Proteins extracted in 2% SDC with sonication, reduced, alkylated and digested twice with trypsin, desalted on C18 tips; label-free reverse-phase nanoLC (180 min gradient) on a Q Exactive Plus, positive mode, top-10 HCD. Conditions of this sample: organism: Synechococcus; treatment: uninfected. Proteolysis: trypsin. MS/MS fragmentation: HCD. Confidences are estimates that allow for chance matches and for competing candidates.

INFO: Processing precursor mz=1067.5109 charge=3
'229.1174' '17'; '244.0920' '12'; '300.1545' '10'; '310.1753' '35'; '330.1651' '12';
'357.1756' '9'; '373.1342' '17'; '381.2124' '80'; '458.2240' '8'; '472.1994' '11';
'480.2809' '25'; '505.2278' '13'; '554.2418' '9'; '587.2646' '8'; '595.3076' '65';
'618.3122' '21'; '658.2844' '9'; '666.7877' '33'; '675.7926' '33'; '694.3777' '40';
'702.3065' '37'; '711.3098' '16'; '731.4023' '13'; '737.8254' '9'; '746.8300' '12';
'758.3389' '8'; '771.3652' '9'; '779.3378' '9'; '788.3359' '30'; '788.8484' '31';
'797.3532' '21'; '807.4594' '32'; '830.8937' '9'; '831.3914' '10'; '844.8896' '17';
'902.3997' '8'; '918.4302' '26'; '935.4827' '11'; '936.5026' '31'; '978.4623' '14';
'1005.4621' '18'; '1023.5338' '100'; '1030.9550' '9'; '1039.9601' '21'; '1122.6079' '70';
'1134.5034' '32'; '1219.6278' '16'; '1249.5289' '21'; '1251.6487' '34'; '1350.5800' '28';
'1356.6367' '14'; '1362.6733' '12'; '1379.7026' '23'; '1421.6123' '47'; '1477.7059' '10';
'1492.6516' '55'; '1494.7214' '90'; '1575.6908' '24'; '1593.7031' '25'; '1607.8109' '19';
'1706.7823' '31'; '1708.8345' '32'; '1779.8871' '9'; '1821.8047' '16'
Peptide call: DIAAERDFSEDTAATIDQEVSELVDVAYK (prob. 99%)
PTMs: none; Elemental formula: C137H214N34O54; Calculated monoisotopic mass: 3199.5045 Da; Mass error: +2.0 ppm; Intensity explained: 84%; Bond coverage: 23 of 28; Neutral mass: 3199.511 Da; Residues the ladder does not order: D1-I2, A4-D7, Y28-K29
Fragment assignments: [(229.1174, "b2"), (244.0920, "internal-DQ"), (300.1545, "b3"), (310.1753, "y2"), (330.1651, "internal-TID"), (357.1756, "internal-IDQ"), (373.1342, "internal-DQE"), (381.2124, "y3"), (458.2240, "internal-TIDQ"), (472.1994, "internal-DQEV"), (480.2809, "y4"), (595.3076, "y5"), (666.7877, "b12-H2O++"), (675.7926, "b12++"), (694.3777, "y6"), (702.3065, "b13-H2O++"), (711.3098, "b13++"), (737.8254, "b14-H2O++"), (746.8300, "b14++"), (771.3652, "b7"), (797.3532, "b15++"), (807.4594, "y7"), (844.8896, "b16-H2O++"), (902.3997, "b17-H2O++"), (918.4302, "b8"), (936.5026, "y8"), (1005.4621, "b9"), (1023.5338, "y9"), (1030.9550, "b19-H2O++"), (1039.9601, "b19++"), (1122.6079, "y10"), (1134.5034, "b10"), (1249.5289, "b11"), (1251.6487, "y11"), (1350.5800, "b12"), (1362.6733, "y12-NH3"), (1379.7026, "y12"), (1421.6123, "b13"), (1477.7059, "y13-NH3"), (1492.6516, "b14"), (1494.7214, "y13"), (1575.6908, "b15-H2O"), (1593.7031, "b15"), (1607.8109, "y14"), (1706.7823, "b16"), (1779.8871, "y16"), (1821.8047, "b17")]